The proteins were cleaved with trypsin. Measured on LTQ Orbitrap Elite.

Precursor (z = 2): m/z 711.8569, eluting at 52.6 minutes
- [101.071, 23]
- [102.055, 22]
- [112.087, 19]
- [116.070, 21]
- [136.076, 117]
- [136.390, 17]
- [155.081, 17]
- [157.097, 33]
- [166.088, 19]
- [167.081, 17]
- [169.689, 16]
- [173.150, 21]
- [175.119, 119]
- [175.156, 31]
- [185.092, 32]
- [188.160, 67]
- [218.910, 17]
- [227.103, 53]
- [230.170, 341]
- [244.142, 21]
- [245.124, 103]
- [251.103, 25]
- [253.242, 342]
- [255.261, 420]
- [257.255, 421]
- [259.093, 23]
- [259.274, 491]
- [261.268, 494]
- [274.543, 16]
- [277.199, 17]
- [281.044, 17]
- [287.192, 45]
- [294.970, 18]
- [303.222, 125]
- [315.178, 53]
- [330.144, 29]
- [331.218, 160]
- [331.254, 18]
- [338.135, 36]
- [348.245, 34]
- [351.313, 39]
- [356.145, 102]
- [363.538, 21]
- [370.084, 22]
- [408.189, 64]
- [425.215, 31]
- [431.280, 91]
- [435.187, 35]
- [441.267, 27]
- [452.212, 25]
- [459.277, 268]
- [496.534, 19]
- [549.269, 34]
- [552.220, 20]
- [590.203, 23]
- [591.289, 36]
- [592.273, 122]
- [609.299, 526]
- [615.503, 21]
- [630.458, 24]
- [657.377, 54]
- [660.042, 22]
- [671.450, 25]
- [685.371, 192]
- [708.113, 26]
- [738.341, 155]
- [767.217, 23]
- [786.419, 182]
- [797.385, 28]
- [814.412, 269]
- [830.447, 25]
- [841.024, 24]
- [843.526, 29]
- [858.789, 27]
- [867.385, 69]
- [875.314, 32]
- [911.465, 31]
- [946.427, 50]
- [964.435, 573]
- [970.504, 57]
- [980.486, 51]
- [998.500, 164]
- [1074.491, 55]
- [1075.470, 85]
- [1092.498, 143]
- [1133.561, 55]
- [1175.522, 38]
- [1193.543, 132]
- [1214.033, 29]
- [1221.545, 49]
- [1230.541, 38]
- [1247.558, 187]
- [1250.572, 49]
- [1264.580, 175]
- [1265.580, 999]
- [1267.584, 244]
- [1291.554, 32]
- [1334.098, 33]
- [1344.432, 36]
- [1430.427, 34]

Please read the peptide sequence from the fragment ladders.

Precursor m/z 711.8569 at 2+ works out to 1421.699 Da neutral mass.

Start at 19.018 (water plus a proton) and follow the y series from the C-terminus:
y1 175.119: +156.101 = R
y3 425.215: +250.096 = a gap that may be S + Y (this step gives no order)
y5 609.299: +184.084 = a gap that may be P + S (this step gives no order)
y6 738.341: +129.042 = E
y7 867.385: +129.044 = E
y8 964.435: +97.050 = P
y9 1092.498: +128.063 = Q
Subtract the last y ion from the whole peptide (MH+): 330.21 = T with the terminal +229.16

b series, read from the N-terminus, beginning at a proton (1.007):
b1 331.218: +330.211 = T with the terminal +229.16
b2 459.277: +128.059 = Q
b4 685.371: +226.094 = a gap that may be E + P (this step gives no order)
b5 814.412: +129.041 = E
b6 911.465: +97.053 = P
b7 998.500: +87.035 = S
From: last b ion; to: whole peptide (MH+ - H2O); difference: 406.20 = a gap (residues unknown)

Partial sequence: (tmt)-TQPEEPS{250.096}R.

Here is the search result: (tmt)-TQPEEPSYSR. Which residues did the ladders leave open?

250.096 Da is YS, whose residues add up to 250.095.
The peptide's calculated mass is 1421.699 Da.

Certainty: 99%
Peak assignments:
175.119,y1
425.215,y3
609.299,y5
738.341,y6
867.385,y7
964.435,y8
1092.498,y9
331.218,b1
459.277,b2
685.371,b4
814.412,b5
911.465,b6
998.500,b7
244.142,y2-H2O
245.124,y2-NH3
408.189,y3-NH3
591.289,y5-H2O
592.273,y5-NH3
946.427,y8-H2O
1074.491,y9-H2O
1075.470,y9-NH3
441.267,b2-H2O
797.385,b5-NH3
980.486,b7-H2O
303.222,a1
431.280,a2
657.377,a4
786.419,a5
970.504,a7
338.135,SYS internal
356.145,PEE internal
435.187,PSYS internal
101.071,imm. Q
102.055,imm. E
112.087,imm. R-NH3
136.076,imm. Y
230.170,cleaved tag